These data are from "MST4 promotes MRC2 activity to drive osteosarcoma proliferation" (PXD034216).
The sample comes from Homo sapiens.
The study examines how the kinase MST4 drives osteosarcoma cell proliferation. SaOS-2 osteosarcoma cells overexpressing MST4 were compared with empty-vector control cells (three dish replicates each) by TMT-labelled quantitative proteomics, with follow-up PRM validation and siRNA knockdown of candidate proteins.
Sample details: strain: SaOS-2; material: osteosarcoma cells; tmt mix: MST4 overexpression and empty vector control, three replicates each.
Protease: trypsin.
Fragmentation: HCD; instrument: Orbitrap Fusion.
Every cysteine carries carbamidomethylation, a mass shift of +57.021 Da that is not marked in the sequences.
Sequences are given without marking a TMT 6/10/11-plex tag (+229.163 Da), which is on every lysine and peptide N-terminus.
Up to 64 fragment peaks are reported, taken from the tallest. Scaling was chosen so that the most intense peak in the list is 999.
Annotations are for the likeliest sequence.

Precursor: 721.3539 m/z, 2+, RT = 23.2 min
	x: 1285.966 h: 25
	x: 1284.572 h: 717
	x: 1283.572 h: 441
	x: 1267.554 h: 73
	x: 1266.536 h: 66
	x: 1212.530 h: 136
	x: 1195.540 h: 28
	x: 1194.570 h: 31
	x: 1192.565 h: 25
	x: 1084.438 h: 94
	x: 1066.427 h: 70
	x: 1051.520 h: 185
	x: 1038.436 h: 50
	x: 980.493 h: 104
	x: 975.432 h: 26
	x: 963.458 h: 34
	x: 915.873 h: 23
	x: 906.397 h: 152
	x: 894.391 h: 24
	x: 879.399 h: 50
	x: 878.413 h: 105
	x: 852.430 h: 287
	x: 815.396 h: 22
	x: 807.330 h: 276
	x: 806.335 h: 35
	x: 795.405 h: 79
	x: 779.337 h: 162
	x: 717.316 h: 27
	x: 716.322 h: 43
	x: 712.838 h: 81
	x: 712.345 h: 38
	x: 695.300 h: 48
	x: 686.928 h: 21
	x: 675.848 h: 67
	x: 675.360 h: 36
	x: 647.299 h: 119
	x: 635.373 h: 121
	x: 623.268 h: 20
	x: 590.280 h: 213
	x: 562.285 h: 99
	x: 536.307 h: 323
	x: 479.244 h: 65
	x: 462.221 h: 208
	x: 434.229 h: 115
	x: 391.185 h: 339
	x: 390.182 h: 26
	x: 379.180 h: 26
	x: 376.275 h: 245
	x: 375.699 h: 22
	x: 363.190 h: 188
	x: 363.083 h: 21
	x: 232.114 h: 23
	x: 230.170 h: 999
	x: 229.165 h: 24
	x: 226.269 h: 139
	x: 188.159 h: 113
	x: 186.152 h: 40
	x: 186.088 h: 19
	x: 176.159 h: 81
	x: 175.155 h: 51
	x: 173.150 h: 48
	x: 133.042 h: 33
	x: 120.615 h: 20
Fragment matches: none made
Proposed peptide: no confident match
Neutral mass: 1440.693 Da